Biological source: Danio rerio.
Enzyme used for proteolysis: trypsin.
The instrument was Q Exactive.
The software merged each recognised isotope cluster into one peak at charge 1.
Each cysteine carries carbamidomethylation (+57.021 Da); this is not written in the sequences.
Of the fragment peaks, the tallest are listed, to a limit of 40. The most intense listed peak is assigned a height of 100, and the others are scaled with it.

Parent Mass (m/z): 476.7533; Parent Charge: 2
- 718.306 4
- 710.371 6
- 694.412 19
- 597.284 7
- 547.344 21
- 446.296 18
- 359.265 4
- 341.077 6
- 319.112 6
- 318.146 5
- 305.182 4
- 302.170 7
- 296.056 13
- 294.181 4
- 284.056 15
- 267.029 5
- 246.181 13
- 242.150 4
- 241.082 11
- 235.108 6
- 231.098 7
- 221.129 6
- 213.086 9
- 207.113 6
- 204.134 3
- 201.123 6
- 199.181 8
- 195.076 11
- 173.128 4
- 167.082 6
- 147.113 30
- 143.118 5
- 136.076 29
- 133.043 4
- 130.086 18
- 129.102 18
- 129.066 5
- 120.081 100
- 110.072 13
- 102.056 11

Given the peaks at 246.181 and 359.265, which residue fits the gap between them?
The match is leucine or isoleucine (L/I): gap 113.084, residue mass 113.084.

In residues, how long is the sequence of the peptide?
Number of residues: 8.

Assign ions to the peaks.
[(147.11, "y1"), (246.18, "y2"), (359.27, "y3"), (446.30, "y4"), (547.34, "y5"), (694.41, "y6"), (129.10, "y1-H2O"), (130.09, "y1-NH3"), (241.08, "b2-H2O"), (102.06, "a1"), (231.10, "a2"), (173.13, "internal-SL-CO"), (201.12, "internal-SL"), (302.17, "internal-TSL"), (120.08, "immonium F")]

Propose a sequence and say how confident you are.
1) EEFTSLVK [0.99]

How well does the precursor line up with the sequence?
Theoretical m/z = 476.7529, thus error = +0.8 ppm.

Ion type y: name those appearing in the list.
y1, y2, y3, y4, y5 and y6.

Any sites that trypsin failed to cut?
None were missed.